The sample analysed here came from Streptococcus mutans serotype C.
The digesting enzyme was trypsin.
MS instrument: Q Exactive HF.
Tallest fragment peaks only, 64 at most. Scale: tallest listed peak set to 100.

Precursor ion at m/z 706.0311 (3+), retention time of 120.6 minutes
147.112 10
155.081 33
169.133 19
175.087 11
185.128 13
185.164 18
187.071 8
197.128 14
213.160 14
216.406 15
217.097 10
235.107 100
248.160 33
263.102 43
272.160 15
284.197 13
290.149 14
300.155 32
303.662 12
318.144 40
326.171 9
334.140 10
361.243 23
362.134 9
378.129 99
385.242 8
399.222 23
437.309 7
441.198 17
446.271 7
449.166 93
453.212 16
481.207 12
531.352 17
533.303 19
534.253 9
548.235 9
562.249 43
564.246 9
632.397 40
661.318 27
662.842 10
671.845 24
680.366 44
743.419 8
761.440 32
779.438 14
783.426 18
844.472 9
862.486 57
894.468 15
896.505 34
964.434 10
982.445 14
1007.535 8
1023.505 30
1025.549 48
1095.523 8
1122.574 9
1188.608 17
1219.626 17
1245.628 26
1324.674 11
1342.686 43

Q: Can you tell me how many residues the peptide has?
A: Length: 19 residues.

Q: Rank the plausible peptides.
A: DFDAIVIPGYYTETGLITK (99%)

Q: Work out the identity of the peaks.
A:
  235.107 a2
  378.129 b3
  449.166 b4
  862.486 y8
  1025.549 y9
  1342.686 y12
  562.249 b5
  263.102 b2
  632.397 y6
  318.144 int(PGY)
  248.160 y2
  155.081 int(PG)
  761.440 y7
  300.155 int(DAI)
  661.318 b6
  1245.628 y11
  671.845 y12^2
  399.222 int(DAIV)
  361.243 y3
  185.164 int(IV-CO)
  531.352 y5
  1188.608 y10
  272.160 int(TGL)
  213.160 int(IV)
  185.128 int(AI)
  284.197 int(AIV)
  481.207 int(PGYY)
  1324.674 y12-H2O
  147.112 y1
  334.140 int(FDA)
  662.842 y12-H2O^2
  844.472 y8-H2O
  534.253 a5
  1007.535 y9-H2O
  187.071 int(DA)
  385.242 int(TGLI)

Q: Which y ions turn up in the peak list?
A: y1, y2, y3, y5, y6, y7, y8, y9, y10, y11 and y12.

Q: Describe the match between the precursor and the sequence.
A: theoretical_mz=706.0331; error=-2.9 ppm.